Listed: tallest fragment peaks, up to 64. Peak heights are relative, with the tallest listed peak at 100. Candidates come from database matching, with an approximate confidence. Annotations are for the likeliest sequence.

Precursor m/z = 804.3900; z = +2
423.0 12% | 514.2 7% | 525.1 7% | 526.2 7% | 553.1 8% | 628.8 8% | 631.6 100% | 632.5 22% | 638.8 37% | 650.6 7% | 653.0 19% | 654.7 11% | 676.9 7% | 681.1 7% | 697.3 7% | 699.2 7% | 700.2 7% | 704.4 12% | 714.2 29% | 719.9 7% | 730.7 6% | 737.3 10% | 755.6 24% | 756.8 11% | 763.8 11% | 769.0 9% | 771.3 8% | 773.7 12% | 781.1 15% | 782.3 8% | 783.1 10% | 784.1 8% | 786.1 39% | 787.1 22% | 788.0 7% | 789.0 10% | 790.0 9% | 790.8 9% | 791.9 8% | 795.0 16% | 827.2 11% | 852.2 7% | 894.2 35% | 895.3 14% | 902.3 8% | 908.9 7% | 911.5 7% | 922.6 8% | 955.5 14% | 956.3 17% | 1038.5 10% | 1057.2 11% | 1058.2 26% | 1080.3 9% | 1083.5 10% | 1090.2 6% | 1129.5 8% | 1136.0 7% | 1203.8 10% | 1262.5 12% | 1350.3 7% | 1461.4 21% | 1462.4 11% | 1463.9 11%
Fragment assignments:
894.2,b7
714.2,y5
1461.4,b11
653.0,b5
781.1,b6
955.5,y7
895.3,b7 isotope
423.0,y3
1462.4,b11 isotope
827.2,y6
1057.2,b8
1083.5,y8
525.1,b4
Assignment: [-17.0265]-QSYYQQLYQYIK, probability 99%
Modifications: cyclisation to pyroglutamate on the N-terminus
Formula: C77H106N16O22
Precursor mass error: -0.8 ppm
Share of listed intensity explained: 24%
Neutral mass: 1606.765 Da
Order not shown by the fragments: Q1-Y4, Y10-I11

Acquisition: The origin of the sample is Ceratopteris richardii. Experimental condition: run type: fraction series; material: frond extract; extract: native extract, size exclusion chromatography. The enzyme used for digestion was trypsin. Instrument used: Orbitrap Fusion. Fragment tolerance: 0.5 m/z.